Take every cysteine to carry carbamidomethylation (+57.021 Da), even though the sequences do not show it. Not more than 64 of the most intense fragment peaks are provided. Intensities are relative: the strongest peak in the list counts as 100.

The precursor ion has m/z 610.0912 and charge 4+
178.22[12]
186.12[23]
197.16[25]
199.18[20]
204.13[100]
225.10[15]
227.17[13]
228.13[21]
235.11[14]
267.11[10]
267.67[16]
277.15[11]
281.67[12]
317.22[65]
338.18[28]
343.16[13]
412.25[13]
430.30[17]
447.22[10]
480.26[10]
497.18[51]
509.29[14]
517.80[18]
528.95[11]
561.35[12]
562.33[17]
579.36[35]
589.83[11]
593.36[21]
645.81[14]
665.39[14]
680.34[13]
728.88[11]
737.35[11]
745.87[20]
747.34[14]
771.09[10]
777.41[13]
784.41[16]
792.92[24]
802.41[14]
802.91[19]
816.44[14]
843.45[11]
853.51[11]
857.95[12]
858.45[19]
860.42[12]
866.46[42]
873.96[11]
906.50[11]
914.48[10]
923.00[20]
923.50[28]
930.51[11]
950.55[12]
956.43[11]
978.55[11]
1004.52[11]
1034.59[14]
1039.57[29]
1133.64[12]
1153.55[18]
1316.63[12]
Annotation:
y2-H2O: 186.12
int(IL-CO): 199.18
y2: 204.13
int(SH): 225.10
int(IL): 227.17
int(IN): 228.13
int(IY): 277.15
b5-NH3 2+: 281.67
y3: 317.22
int(LSH): 338.18
int(NLD): 343.16
y4: 430.30
int(GEFI): 447.22
b9-NH3 2+: 509.29
b9 2+: 517.80
b14 3+: 528.95
b5-H2O: 561.35
b5-NH3: 562.33
b5: 579.36
y5: 593.36
b14-NH3 2+: 784.41
b14 2+: 792.92
y14 2+: 816.44
y7: 853.51
b15-NH3 2+: 857.95
b15-NH3 2+ M+1: 858.45
b15 2+: 866.46
b16-NH3 2+: 914.48
b16 2+: 923.00
b16 2+ M+1: 923.50
b17 2+: 1004.52
b9: 1034.59
y9: 1039.57
Rank 1: KILSHINLDVQHGEFIYIIGK
Posterior probability: 99%
Elemental formula: C114H181N29O30; Explained intensity: 62%; Bonds covered: 10 of 20; Source protein: Cell division ATP-binding protein FtsE (Fjoh_2245, A5FHQ2); Position in protein: 41-61; Protein's organism: Flavobacterium johnsoniae; Neutral mass: 2436.336 Da

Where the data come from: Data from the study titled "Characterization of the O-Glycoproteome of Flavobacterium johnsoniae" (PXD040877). This one is from Flavobacterium johnsoniae UW101. The sample: strain: UW101; material: soluble fraction; extract: SDS-PAGE gel bands, trypsin digest. Proteins were cut into peptides with trypsin. Acquired on Orbitrap Fusion Lumos.